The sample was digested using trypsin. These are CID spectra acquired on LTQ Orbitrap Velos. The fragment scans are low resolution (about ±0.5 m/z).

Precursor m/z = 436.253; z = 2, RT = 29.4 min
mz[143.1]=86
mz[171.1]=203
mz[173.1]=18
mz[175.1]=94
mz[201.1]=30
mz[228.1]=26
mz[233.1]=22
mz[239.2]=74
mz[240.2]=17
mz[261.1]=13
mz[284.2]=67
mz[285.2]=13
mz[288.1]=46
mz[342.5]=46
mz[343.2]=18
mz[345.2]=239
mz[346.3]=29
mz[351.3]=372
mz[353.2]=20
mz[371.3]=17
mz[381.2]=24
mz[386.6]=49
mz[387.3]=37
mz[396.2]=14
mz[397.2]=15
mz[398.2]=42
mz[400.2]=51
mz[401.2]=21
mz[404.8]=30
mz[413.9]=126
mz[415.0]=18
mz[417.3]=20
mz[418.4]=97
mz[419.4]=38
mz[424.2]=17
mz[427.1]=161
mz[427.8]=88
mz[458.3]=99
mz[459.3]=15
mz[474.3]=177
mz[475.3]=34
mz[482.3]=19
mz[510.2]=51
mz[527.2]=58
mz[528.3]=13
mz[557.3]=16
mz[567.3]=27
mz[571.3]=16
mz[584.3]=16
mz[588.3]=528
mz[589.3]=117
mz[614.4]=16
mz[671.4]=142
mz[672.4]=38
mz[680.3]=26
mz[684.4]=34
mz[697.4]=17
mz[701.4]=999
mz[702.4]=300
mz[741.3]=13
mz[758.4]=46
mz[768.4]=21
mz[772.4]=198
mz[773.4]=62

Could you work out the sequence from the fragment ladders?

Neutral precursor mass: 870.491 Da, from m/z 436.253 at charge 2+.

y-ion series, C-terminus onward, starting at 19.018 (water plus a proton):
y1 175.1: +156.1 = R
y2 288.1: +113.0 = L/I
y3 345.2: +57.1 = G
y4 474.3: +129.1 = E
y5 588.3: +114.0 = N
y6 701.4: +113.1 = L/I
y7 772.4: +71.0 = A
Last y ion to whole peptide (MH+): 99.1 = V

For the b series, read from the N-terminus and start from a proton (1.007):
b2 171.1: +170.1 = possibly A + V, or G + L/I
b3 284.2: +113.1 = L/I
b4 398.2: +114.0 = N
b5 527.2: +129.0 = E
Delta (MH+ - H2O - last b): 326.3 = perhaps Y + Y

Calculated mass 870.492 Da; matched peptide VALNEGLR. Telling L from I takes more than these masses.

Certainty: near certain, 99%
Fragment ions: a2 = 143.1; b2 = 171.1; y1 = 175.1; b3 = 284.2; y2 = 288.1; y3 = 345.2; y6^2 = 351.3; b4-NH3 = 381.2; b4 = 398.2; parent-H2O^2 = 427.1; y4 = 474.3; y4 iso1 = 475.3; b5-NH3 = 510.2; b5 = 527.2; b5 iso1 = 528.3; b6-NH3 = 567.3; y5 = 588.3; y5 iso1 = 589.3; b7-NH3 = 680.3; y6-NH3 = 684.4; y6 = 701.4; y6 iso1 = 702.4; y7 = 772.4; y7 iso1 = 773.4